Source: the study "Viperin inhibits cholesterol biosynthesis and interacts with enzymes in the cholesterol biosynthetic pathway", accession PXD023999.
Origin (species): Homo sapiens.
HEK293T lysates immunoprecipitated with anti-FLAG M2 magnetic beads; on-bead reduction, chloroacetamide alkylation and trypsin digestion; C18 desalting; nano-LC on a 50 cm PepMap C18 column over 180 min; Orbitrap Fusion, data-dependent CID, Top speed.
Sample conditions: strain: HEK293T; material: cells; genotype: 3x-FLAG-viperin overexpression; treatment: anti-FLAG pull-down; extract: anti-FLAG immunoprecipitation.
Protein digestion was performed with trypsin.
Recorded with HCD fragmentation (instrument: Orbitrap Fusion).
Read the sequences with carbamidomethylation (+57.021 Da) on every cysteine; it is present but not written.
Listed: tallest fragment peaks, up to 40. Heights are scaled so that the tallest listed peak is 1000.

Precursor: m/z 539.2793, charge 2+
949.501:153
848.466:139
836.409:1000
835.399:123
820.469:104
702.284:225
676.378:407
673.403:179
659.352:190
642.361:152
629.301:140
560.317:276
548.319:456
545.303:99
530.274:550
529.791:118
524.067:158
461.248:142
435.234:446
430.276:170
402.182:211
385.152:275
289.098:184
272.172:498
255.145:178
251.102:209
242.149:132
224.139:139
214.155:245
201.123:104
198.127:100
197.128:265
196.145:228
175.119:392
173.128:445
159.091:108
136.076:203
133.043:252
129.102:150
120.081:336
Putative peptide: QLCQLYPR (99%)
Mods: only the fixed ones; Theoretical neutral mass: 1076.5437 Da; Precursor error: +0.3 ppm; Explained intensity: 60%; Species: Homo sapiens; Measured neutral mass: 1076.544 Da; Specificity: one end was not made by the enzyme
Peak identities:
949.501:153 y7
848.466:139 ?
836.409:1000 y6
835.399:123 ?
820.469:104 ?
702.284:225 ?
676.378:407 y5
673.403:179 ?
659.352:190 y5-NH3
642.361:152 ?
629.301:140 ?
560.317:276 ?
548.319:456 y4
545.303:99 ?
530.274:550 parent-H2O 2+
529.791:118 ?
524.067:158 ?
461.248:142 ?
435.234:446 y3
430.276:170 ?
402.182:211 b3
385.152:275 b3-NH3
289.098:184 CQ internal
272.172:498 y2
255.145:178 y2-NH3
251.102:209 ?
242.149:132 b2
224.139:139 b2-H2O
214.155:245 a2
201.123:104 ?
198.127:100 ?
197.128:265 ?
196.145:228 ?
175.119:392 y1
173.128:445 ?
159.091:108 ?
136.076:203 immonium Y
133.043:252 immonium C(cam)
129.102:150 ?
120.081:336 ?